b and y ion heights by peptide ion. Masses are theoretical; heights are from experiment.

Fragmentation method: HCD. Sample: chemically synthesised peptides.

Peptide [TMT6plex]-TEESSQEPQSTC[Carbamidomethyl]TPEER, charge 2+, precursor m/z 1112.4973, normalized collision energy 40
1020.468,1.000 b7|1204.526,0.900 y10|304.162,0.730 y2|175.119,0.720 y1
460.260,0.670 b2|891.426,0.620 b6|530.257,0.590 y4|589.303,0.570 b3
331.218,0.410 b1|676.335,0.390 b4|763.367,0.380 b5|791.335,0.160 y6
979.415,0.160 y8|1245.580,0.140 b9|631.305,0.120 y5|1333.569,0.120 y11
1635.692,0.090 y14|1548.659,0.080 y13|1117.521,0.060 b8|1107.474,0.050 y9
1764.734,0.030 y15

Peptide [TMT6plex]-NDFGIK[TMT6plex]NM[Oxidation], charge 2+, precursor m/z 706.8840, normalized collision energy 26
459.240,1.000 b2|954.528,0.490 y6|624.361,0.470 b7²⁺|567.340,0.280 b6²⁺
776.414,0.230 b5|344.213,0.170 b1|606.308,0.140 b3|637.354,0.140 y3
1069.555,0.120 y7|807.460,0.100 y5|663.330,0.090 b4

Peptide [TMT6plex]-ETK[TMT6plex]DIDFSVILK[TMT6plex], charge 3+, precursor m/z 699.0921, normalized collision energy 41
580.832,1.000 b6²⁺|466.776,0.780 b4²⁺|697.882,0.510 b8²⁺|376.276,0.480 y1
489.360,0.480 y2|602.444,0.380 y3|935.613,0.220 y6|747.416,0.210 b9²⁺
654.366,0.200 b7²⁺|788.544,0.140 y5|359.213,0.110 b1|701.512,0.100 y4
932.545,0.100 b4|1160.656,0.100 b6|523.318,0.080 b5²⁺|803.958,0.080 b10²⁺
1050.640,0.070 y7|1163.724,0.070 y8|869.032,0.050 y11²⁺|1394.757,0.050 b8
409.263,0.040 b3²⁺|460.260,0.040 b2|860.500,0.040 b11²⁺|1278.751,0.040 y9
1493.825,0.040 b9|1307.725,0.030 b7|818.508,0.020 y10²⁺|1045.629,0.020 b5
1606.909,0.020 b10|817.518,0.010 b3

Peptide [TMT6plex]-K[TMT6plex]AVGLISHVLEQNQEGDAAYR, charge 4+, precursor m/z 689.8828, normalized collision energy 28
422.276,1.000 b8³⁺|455.299,0.960 b9³⁺|536.008,0.870 b11³⁺|632.911,0.840 b8²⁺
578.694,0.680 b12³⁺|616.708,0.600 b13³⁺|492.994,0.580 b10³⁺|652.305,0.580 y6
564.381,0.570 b7²⁺|659.395,0.570 b14³⁺|781.348,0.500 y7|682.445,0.480 b9²⁺
702.409,0.390 b15³⁺|480.257,0.340 y4|1023.449,0.310 y9|738.987,0.260 b10²⁺
803.508,0.240 b11²⁺|1280.550,0.200 y11|909.406,0.190 y8|1151.508,0.180 y10
759.758,0.150 b17³⁺|520.865,0.130 b6²⁺|175.119,0.110 y1|409.219,0.110 y3
867.538,0.110 b12²⁺|1393.634,0.110 y12|338.182,0.090 y2|576.257,0.080 y10²⁺
595.283,0.080 y5|379.270,0.070 b3²⁺|464.323,0.060 b5²⁺|924.559,0.060 b13²⁺
294.218,0.040 b1²⁺|512.228,0.040 y9²⁺|746.855,0.040 y13²⁺|783.437,0.040 b18³⁺
807.116,0.040 b19³⁺|1127.755,0.040 b7|640.779,0.030 y11²⁺|721.416,0.030 b16³⁺
1000.495,0.030 y18²⁺|329.736,0.020 b2²⁺

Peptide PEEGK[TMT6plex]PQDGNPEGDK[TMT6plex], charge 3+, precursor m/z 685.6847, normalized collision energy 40
774.419,1.000 y5|548.324,0.730 y3|376.276,0.660 y1|770.425,0.460 b5
677.367,0.380 y4|227.103,0.360 b2|387.713,0.170 y5²⁺|385.716,0.130 b5²⁺
945.484,0.130 y7|356.145,0.110 b3|491.303,0.110 y2|1110.563,0.060 b8
1281.627,0.060 b10|1285.622,0.060 y10|1060.511,0.050 y8|1167.584,0.050 b9
641.317,0.040 b10²⁺|850.454,0.040 y12²⁺|888.462,0.040 y6|434.242,0.030 b6²⁺
584.296,0.030 b9²⁺|914.976,0.030 y13²⁺|979.497,0.030 y14²⁺|413.167,0.020 b4
498.272,0.020 b7²⁺|555.785,0.020 b8²⁺